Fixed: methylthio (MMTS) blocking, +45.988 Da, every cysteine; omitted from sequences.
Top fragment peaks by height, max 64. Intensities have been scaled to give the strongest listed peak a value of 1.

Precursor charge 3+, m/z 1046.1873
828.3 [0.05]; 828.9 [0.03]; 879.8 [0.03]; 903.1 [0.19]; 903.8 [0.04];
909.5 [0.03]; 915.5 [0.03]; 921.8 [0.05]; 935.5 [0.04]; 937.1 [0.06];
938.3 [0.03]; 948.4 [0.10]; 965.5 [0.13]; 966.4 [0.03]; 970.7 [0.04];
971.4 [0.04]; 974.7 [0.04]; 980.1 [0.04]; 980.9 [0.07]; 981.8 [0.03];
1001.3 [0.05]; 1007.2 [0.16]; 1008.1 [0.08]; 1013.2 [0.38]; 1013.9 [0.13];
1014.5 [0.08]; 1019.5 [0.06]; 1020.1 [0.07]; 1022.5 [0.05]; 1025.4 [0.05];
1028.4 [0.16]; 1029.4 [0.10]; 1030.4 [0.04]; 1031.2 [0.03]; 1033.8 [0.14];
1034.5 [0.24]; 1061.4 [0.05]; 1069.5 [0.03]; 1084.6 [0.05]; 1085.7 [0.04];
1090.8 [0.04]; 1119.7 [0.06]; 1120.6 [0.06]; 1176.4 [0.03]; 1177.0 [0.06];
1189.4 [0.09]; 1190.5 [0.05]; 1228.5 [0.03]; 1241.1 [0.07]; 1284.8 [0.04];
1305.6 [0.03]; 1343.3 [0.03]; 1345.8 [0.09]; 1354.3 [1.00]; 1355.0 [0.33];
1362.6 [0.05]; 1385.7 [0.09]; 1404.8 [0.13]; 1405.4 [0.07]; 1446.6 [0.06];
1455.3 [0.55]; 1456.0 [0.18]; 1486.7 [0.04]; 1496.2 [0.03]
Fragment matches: 1354.3 is y27++; 1455.3 is y29++; 965.5 is b19-H2O++; 1404.8 is y28++; 948.4 is y9; 1385.7 is b28-H2O++; 1189.4 is y12; 1241.1 is y25++; 1084.6 is y22++; 1190.5 is y12 13C; 935.5 is y19++; 1305.6 is y26++
Best candidate: QVTTPEEIAQVATISANGDGAIGNLISDAMK and a sodium ion in place of a proton (+21.982 Da), position not fixed by the fragments
Confidence in the match: 90%
Source protein: Heat shock protein 60 (BEMITA_LOCUS8461, A0A7S5HG04)
Precursor neutral mass: 3135.540 Da

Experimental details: The sample was taken from Bemisia tabaci. Sample details: material: whole adult insects; medium: cotton seedlings. Protease used: trypsin. For these measurements the instrument was LTQ Orbitrap Velos. Fragment m/z values are accurate only to about 0.5.